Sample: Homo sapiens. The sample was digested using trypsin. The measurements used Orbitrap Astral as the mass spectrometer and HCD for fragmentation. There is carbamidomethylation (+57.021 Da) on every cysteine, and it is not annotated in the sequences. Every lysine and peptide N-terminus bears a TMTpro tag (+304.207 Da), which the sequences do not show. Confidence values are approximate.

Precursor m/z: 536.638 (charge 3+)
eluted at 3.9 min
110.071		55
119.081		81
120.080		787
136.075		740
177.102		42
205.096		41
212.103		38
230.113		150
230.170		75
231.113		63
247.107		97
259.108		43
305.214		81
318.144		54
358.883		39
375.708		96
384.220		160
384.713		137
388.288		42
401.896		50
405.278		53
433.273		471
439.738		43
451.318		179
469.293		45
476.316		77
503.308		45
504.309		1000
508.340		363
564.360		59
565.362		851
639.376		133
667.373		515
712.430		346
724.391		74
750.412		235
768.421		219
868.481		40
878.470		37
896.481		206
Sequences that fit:
- QAYTQFGGK - almost certain
Chemical formula: C61[13C]14H116N14[15N]4O20
Theoretical neutral mass: 1606.8964 Da
Source protein: Proteasome subunit alpha type-4 (PSMA4, P25789)
Protein positions: 119-127
Taxon: Homo sapiens
Measured neutral mass: 1606.892 Da
Ions assigned: 120.08 [immonium F], 136.08 [immonium Y], 177.10 [internal FG-CO], 205.10 [internal FG], 212.10 [internal TQ-H2O], 230.11 [internal TQ], 305.21 [intact tag], 405.28 [a1], 433.27 [b1], 451.32 [y1], 476.32 [a2], 504.31 [b2], 508.34 [y2], 565.36 [y3], 639.38 [a3], 667.37 [b3], 712.43 [y4], 750.41 [b4-H2O], 768.42 [b4], 868.48 [a5], 878.47 [b5-H2O], 896.48 [b5]